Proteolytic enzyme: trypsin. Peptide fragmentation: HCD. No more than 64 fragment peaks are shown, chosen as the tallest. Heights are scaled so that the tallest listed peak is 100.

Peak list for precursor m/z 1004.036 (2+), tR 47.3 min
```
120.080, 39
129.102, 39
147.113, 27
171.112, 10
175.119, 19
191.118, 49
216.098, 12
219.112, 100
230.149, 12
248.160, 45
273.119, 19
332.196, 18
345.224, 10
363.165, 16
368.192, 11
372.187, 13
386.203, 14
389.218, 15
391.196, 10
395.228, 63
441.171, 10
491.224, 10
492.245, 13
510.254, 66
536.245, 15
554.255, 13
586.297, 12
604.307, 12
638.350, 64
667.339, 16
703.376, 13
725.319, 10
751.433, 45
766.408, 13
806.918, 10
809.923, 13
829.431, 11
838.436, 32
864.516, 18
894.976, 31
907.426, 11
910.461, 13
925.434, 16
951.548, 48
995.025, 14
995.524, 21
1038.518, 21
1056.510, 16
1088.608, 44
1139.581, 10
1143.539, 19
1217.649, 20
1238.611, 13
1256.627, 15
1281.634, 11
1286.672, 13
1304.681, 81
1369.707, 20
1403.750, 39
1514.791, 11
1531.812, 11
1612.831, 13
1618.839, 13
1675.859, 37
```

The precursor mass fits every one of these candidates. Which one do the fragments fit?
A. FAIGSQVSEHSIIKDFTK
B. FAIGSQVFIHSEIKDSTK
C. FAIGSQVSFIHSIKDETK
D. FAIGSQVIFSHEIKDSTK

Which one? A, FAIGSQVSEHSIIKDFTK. In terms of matched b and y ions, the counts are 30 for A, 16 for B, 17 for C and 16 for D.

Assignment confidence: high, 99%
Annotation:
  219.112 b2+
  1304.681 y11+
  510.254 y4+
  638.350 y5+
  395.228 y3+
  191.118 a2+
  951.548 y8+
  248.160 y2+
  751.433 y6+
  1088.608 y9+
  120.080 Imm-F
  129.102 y1-H2O+
  1403.750 y12+
  1675.859 y15+
  838.436 y15++
  894.976 y16++
  147.113 y1+
  995.524 precursor-NH3++
  1369.707 b13+
  1217.649 y10+
  273.119 internal GSQ
  1143.539 b11+
  332.196 b3+
  864.516 y7+
  1056.510 b10+
  1256.627 b12+
  389.218 b4+
  386.203 internal IGSQ
  995.025 precursor-H2O++
  1612.831 b15+
  809.923 y14++
  372.187 internal GSQV
  1238.611 b12-H2O+
  766.408 y13++
  703.376 b7+
  492.245 y4-H2O+
  1286.672 y11-H2O+
  1618.839 y14+
  586.297 b6-H2O+
  216.098 internal SQ
  230.149 y2-H2O+
  604.307 b6+
  829.431 y15-H2O++
  1531.812 y13+
  1514.791 y13-NH3+
  806.918 b15++
  441.171 internal SEHS
  171.112 internal IG
  391.196 internal KDF